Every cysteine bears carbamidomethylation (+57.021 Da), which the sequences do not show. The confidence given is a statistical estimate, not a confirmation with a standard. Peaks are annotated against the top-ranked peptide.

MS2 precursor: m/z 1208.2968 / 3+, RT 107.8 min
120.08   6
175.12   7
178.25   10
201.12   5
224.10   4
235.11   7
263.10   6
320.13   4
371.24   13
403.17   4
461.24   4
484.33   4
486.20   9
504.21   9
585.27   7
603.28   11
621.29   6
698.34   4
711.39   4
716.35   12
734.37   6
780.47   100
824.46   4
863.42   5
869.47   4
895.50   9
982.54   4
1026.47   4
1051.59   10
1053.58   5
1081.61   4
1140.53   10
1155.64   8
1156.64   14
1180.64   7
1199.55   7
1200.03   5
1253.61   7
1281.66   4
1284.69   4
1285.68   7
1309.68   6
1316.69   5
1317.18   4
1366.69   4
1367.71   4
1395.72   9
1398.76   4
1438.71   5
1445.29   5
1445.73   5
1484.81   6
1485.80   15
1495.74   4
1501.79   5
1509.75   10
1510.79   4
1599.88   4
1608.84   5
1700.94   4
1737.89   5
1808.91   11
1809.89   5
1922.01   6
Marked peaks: 780.47 = y7, 371.24 = y3, 716.35 = b7-H2O, 1808.91 = y17, 603.28 = b6-H2O, 1509.75 = y14, 1051.59 = y10, 504.21 = b5-H2O, 895.50 = y8, 1395.72 = y26++, 235.11 = a2, 1180.64 = y11, 175.12 = y1, 621.29 = b6, 120.08 = Imm-F, 1309.68 = y12, 263.10 = b2, 1922.01 = y18, 734.37 = b7, 201.12 = internal-TV, 1438.71 = y13, 1737.89 = y16, 1608.84 = y15, 1501.79 = y28++, 1316.69 = y24++, 320.13 = b3, 711.39 = internal-PSYILH, 461.24 = internal-PSYI, 484.33 = y4, 403.17 = b4-H2O
Best hit: DFGTTVLVGTPSYILHLAEVAEEEGVDPQALPVR
Reliability: confident
Other candidates: none in contention
Theoretical neutral mass: 3621.8566 Da
Precursor error: +3.3 ppm
Bonds covered: 20 of 33
Organism: Moorella thermoacetica
Precursor neutral mass: 3621.869 Da

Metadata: In terms of species, the sample is from Moorella thermoacetica ATCC 39073. Sample conditions: strain: ATCC 39073. Cleavage enzyme: trypsin. Instrument: Orbitrap Fusion Lumos (fragmentation by HCD).